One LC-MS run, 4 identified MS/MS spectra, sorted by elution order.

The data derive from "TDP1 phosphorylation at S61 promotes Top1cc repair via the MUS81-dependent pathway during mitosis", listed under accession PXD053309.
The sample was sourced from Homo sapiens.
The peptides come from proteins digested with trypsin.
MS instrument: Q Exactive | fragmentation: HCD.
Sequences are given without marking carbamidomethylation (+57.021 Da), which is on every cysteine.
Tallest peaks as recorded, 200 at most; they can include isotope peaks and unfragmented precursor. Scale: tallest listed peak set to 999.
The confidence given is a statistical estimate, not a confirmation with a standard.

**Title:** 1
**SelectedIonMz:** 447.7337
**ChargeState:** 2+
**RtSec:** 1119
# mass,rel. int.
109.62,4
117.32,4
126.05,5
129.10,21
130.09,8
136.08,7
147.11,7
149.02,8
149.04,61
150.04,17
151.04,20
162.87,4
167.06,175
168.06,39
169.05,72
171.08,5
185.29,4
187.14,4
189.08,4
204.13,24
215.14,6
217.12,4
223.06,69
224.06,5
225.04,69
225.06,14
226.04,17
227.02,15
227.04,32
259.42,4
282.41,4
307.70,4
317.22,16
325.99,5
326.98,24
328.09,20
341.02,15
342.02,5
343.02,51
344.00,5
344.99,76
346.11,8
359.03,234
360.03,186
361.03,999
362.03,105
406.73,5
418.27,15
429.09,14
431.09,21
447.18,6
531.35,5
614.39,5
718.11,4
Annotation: 147.11 y1 | 204.13 y2 | 317.22 y3 | 418.27 y4 | 531.35 y5 | 129.10 y1-H2O | 130.09 y1-NH3 | 614.39 y6-CH4SO | 346.11 b3-H2O | 189.08 a2
Ranking: {"ESM[Oxidation]LTLGK": "fairly high, 90%"}

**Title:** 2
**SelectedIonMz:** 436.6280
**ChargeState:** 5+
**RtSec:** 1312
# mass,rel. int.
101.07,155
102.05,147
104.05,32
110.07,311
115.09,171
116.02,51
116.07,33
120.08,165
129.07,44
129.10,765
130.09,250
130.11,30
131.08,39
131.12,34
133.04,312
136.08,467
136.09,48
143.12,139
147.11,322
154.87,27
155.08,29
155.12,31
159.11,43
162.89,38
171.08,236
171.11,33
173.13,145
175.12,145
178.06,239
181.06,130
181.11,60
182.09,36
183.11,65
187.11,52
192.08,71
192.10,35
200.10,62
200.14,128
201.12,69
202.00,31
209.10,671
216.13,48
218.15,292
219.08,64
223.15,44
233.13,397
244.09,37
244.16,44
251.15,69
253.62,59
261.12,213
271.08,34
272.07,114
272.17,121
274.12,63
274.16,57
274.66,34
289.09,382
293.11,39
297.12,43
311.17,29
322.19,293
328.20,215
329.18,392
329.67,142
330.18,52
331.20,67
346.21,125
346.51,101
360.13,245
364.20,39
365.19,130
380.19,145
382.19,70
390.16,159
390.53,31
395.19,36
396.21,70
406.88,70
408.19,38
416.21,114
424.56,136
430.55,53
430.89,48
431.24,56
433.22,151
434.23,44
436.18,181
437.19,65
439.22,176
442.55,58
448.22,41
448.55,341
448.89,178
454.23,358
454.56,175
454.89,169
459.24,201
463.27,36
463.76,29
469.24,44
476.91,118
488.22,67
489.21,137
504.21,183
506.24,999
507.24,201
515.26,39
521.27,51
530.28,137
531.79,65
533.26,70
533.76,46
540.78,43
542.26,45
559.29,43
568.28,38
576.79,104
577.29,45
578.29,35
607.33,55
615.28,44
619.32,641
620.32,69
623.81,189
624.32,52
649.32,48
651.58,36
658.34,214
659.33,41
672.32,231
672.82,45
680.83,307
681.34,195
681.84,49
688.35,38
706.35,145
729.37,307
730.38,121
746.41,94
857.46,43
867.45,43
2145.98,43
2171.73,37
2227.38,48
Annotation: 147.11 y1 | 218.15 y2 | 346.21 y3 | 506.24 y4 | 253.62 y4++ | 619.32 y5 | 706.35 y6 | 209.10 b2 | 322.19 b3 | 459.24 b4 | 530.28 b5 | 658.34 b6 | 329.67 b6++ | 729.37 b7 | 365.19 b7++ | 559.29 b10++ | 623.81 b11++ | 416.21 b11+++ | 680.83 b12++ | 454.23 b12+++ | 129.10 y1-H2O | 130.09 y1-NH3 | 200.14 y2-H2O | 201.12 y2-NH3 | 328.20 y3-H2O | 329.18 y3-NH3 | 488.22 y4-H2O | 489.21 y4-NH3 | 688.35 y6-H2O | 672.32 b12-NH3++ | 181.11 a2 | 433.22 precursor-NH3^5 | 200.10 AQ internal | 223.15 HL-CO internal | 233.13 PY-CO internal | 251.15 HL internal | 261.12 PY internal | 274.12 LC internal | 289.09 CQ internal | 293.11 YE internal | 360.13 CQA internal | 390.16 PYE internal | 504.21 PYEN internal | 101.07 immonium Q | 102.05 immonium E | 110.07 immonium H | 133.04 immonium C(cam) | 136.08 immonium Y | 130.11 y1-H2O 13C | 330.18 y3-NH3 13C | 454.56 b12+++ 13C | 454.89 b12+++ 13C2 | 507.24 y4 13C | 620.32 y5 13C | 672.82 b12-NH3++ 13C | 681.34 b12++ 13C | 681.84 b12++ 13C2 | 730.38 b7 13C
Ranking: {"AHLHAQAKPYENISLCQAK": "high, 99%"}

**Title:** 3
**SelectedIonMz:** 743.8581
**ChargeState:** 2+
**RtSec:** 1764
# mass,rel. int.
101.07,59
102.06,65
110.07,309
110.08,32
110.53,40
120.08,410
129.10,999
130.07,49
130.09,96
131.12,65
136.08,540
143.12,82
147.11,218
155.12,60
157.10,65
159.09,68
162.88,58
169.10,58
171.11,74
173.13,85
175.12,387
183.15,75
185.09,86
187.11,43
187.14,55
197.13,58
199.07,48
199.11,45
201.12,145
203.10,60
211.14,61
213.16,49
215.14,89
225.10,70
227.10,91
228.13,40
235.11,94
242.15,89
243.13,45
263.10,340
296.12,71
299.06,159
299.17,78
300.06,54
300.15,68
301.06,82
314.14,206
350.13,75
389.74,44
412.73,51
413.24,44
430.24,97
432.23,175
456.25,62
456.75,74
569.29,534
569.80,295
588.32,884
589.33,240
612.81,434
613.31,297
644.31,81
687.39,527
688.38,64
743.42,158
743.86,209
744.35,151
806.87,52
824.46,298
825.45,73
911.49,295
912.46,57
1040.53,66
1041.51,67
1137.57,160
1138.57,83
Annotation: 175.12 y1 | 432.23 y3 | 588.32 y5 | 687.39 y6 | 824.46 y7 | 412.73 y7++ | 911.49 y8 | 456.25 y8++ | 1040.53 y9 | 1137.57 y10 | 569.29 y10++ | 612.81 y11++ | 263.10 b2 | 350.13 b3 | 235.11 a2 | 743.86 precursor++ | 129.10 VG-CO internal | 143.12 VA-CO internal | 157.10 VG internal | 171.11 VA internal | 185.09 SP internal | 199.11 PE-CO internal | 225.10 SH internal | 227.10 PE internal | 228.13 GVA internal | 296.12 SPE-H2O internal | 314.14 SPE internal | 102.06 immonium E | 110.07 immonium H | 120.08 immonium F | 159.09 immonium W | 413.24 y7++ 13C | 569.80 y10++ 13C | 589.33 y5 13C | 613.31 y11++ 13C | 1138.57 y10 13C
Ranking: {"FDSPESHVGVAWR": "high, 99%"}

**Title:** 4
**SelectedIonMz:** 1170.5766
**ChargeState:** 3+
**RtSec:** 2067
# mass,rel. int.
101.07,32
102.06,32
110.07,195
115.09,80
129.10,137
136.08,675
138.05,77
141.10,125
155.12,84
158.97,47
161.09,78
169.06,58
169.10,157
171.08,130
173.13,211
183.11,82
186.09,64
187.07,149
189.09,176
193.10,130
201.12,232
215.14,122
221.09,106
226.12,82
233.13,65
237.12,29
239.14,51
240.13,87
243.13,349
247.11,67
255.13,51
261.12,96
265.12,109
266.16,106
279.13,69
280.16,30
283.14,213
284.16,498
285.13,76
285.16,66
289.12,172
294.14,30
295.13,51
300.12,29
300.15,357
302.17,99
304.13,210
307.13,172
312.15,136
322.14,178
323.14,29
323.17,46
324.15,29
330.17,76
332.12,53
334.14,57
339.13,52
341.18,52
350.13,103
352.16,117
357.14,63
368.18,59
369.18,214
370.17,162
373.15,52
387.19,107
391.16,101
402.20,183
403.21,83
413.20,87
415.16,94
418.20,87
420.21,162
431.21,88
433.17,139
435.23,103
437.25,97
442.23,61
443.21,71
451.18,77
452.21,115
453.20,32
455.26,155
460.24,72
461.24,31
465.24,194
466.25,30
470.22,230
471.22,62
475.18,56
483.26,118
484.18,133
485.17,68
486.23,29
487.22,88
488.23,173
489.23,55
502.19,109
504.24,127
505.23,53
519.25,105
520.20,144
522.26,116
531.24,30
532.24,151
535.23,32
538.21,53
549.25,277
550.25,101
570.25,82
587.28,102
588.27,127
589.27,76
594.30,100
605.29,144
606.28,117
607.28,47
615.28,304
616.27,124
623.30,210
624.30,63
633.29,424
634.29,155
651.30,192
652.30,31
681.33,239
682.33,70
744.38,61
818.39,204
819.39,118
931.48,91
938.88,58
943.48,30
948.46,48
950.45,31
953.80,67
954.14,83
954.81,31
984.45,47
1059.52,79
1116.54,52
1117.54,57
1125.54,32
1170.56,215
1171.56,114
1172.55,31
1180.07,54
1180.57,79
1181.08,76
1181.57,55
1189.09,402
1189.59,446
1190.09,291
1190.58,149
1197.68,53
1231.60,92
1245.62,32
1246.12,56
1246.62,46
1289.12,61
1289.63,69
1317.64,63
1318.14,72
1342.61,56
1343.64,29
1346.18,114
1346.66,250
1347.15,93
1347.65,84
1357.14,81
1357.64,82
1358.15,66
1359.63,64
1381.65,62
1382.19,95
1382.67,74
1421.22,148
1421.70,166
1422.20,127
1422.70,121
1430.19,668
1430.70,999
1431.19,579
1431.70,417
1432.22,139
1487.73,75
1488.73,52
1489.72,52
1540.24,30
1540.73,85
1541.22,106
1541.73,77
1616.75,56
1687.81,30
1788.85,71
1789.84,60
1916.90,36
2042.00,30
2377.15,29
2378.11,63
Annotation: 594.30 y4 | 681.33 y5 | 818.39 y6 | 931.48 y7 | 1117.54 y8 | 1231.60 y9 | 1359.63 y10 | 1487.73 y11 | 744.38 y11++ | 1687.81 y13 | 1788.85 y14 | 2377.15 y19 | 1189.09 y19++ | 1245.62 y20++ | 1289.12 y21++ | 1317.64 y22++ | 1346.18 y23++ | 1430.19 y25++ | 189.09 b2 | 302.17 b3 | 431.21 b4 | 488.23 b5 | 651.30 b6 | 1346.66 b25++ | 1540.24 b28++ | 129.10 y1-H2O | 266.16 y2-H2O | 1342.61 y10-NH3 | 950.45 y15-NH3++ | 1180.07 y19-H2O++ | 1421.22 y25-H2O++ | 1421.70 y25-NH3++ | 171.08 b2-H2O | 284.16 b3-H2O | 413.20 b4-H2O | 470.22 b5-H2O | 633.29 b6-H2O | 161.09 a2 | 460.24 a5 | 623.30 a6 | 186.09 AGG internal | 226.12 PAG internal | 283.14 PAGG internal | 300.15 LEG internal | 312.15 SLE-H2O internal | 330.17 SLE internal | 332.12 EGY-H2O internal | 350.13 EGY internal | 370.17 PAGGS internal | 387.19 SLEG internal | 461.24 SLPY internal | 483.26 PAGGSL internal | 535.23 HSYF internal | 101.07 immonium Q | 102.06 immonium E | 110.07 immonium H | 136.08 immonium Y | 285.16 b3-H2O 13C | 471.22 b5-H2O 13C | 489.23 b5 13C | 624.30 a6 13C | 634.29 b6-H2O 13C | 652.30 b6 13C | 682.33 y5 13C | 819.39 y6 13C | 1180.57 y19-H2O++ 13C | 1181.08 y19-H2O++ 13C2 | 1181.57 y19-H2O++ 13C3 | 1189.59 y19++ 13C | 1190.09 y19++ 13C2 | 1190.58 y19++ 13C3 | 1246.12 y20++ 13C | 1246.62 y20++ 13C2 | 1289.63 y21++ 13C | 1318.14 y22++ 13C | 1422.20 y25-NH3++ 13C | 1422.70 y25-NH3++ 13C2 | 1430.70 y25++ 13C | 1431.19 y25++ 13C2 | 1431.70 y25++ 13C3 | 1488.73 y11 13C | 1540.73 b28++ 13C | 1541.22 b28++ 13C2 | 1541.73 b28++ 13C3
Ranking: {"TSLEGYPAGGSLPYSIQTAEKQNWLHSYFHK": "fairly high, 90%"}